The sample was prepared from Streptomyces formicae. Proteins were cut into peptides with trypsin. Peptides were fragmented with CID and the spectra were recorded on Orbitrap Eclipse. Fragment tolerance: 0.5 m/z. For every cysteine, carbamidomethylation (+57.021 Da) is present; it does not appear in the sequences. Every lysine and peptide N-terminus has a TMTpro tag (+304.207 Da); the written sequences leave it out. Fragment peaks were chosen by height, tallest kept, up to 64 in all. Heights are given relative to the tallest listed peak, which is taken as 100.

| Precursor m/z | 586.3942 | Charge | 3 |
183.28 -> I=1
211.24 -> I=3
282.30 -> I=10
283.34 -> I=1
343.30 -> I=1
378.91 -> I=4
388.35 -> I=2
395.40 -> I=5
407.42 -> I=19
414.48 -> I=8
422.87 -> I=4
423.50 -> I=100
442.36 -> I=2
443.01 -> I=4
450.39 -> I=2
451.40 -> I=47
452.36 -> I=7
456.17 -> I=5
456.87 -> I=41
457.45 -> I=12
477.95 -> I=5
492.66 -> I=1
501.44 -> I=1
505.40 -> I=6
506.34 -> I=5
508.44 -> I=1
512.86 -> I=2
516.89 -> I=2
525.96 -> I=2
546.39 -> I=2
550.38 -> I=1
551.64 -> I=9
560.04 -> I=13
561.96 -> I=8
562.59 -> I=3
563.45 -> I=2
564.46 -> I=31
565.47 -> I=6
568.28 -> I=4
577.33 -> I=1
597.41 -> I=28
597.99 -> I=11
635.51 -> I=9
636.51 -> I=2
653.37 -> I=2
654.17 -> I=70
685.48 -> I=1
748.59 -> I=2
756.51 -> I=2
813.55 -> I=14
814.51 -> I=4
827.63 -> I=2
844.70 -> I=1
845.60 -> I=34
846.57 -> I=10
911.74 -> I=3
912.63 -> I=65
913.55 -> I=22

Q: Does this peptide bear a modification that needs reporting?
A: No modification to report.

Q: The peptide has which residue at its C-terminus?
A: The residue is lysine (K).

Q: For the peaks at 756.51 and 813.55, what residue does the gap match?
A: The two peaks differ by 57.04; this matches glycine (G), residue mass 57.02.

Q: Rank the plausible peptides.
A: LGPLAGVPLALK (confidence 90%)

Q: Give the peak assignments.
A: 407.42 b6(2+), 423.50 y5(2+), 451.40 y1, 452.36 y1 isotope, 456.87 b7(2+), 505.40 b8(2+), 561.96 b9(2+), 564.46 y2, 565.47 y2 isotope, 597.41 b10(2+), 635.51 y3, 636.51 y3 isotope, 654.17 b11(2+), 756.51 b5, 813.55 b6, 814.51 b6 isotope, 827.63 y5-H2O, 845.60 y5, 846.57 y5 isotope, 912.63 b7, 913.55 b7 isotope

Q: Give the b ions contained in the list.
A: b5, b6, b7, b8, b9, b10 and b11.

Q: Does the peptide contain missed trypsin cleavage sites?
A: None present.

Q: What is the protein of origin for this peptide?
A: Glutamyl-tRNA(Gln) amidotransferase subunit A (gatA, A0ABY3WLT0), residues 71 to 82.